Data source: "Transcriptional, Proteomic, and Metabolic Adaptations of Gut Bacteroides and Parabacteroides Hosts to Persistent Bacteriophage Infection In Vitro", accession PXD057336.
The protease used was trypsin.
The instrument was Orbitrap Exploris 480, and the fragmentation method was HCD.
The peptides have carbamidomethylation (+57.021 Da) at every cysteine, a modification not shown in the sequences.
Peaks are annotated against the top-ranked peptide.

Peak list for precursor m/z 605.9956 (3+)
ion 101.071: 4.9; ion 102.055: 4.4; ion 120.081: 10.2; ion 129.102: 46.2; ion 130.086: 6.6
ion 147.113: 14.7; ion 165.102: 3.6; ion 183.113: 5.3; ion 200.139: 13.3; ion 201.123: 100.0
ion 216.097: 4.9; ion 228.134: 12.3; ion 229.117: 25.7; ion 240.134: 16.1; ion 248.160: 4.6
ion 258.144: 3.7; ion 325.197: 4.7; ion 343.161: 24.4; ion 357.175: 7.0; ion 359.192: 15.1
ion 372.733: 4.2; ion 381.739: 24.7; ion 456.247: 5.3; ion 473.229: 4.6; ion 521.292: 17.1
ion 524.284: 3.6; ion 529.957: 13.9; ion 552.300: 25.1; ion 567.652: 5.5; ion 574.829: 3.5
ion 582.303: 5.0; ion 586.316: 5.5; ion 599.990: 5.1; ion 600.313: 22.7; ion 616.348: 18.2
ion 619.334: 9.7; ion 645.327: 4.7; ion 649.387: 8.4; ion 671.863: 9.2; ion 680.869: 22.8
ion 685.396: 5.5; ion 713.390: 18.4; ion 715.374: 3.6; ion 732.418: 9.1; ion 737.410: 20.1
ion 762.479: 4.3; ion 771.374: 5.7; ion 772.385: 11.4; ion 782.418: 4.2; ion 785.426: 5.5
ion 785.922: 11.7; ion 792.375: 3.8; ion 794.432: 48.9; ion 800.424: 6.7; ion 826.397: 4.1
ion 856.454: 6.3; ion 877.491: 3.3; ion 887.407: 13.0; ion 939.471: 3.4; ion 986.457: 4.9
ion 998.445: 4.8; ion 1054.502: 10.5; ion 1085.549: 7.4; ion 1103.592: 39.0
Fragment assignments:
102.055 → immonium E
129.102 → y1-18
130.086 → y1-17
147.113 → y1
200.139 → internal LN-28
201.123 → a2
228.134 → internal LN
229.117 → b2
240.134 → internal EK-18
248.160 → y2
258.144 → internal EK
325.197 → y6(2+)
343.161 → b3
357.175 → internal NIE
372.733 → y7-18(2+)
381.739 → y7(2+)
456.247 → b4
521.292 → y5
529.957 → y14(3+)
552.300 → y10(2+)
567.652 → y15(3+)
599.990 → precursor-18(3+)
600.313 → precursor-17(3+)
616.348 → y11(2+)
649.387 → y6
671.863 → y12-18(2+)
680.869 → y12(2+)
737.410 → y13(2+)
785.426 → y14-18(2+)
785.922 → y14-17(2+)
794.432 → y14(2+)
877.491 → y8
939.471 → b8
1054.502 → b9
1103.592 → y10
Peptide matches: {"DLNIEKPEDLKTATTK": 0.99}
Chemical formula: C78H134N20O29
Share of listed intensity explained: 76%
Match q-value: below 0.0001
Protein's organism: Bacteroides intestinalis
Measured neutral mass: 1814.965 Da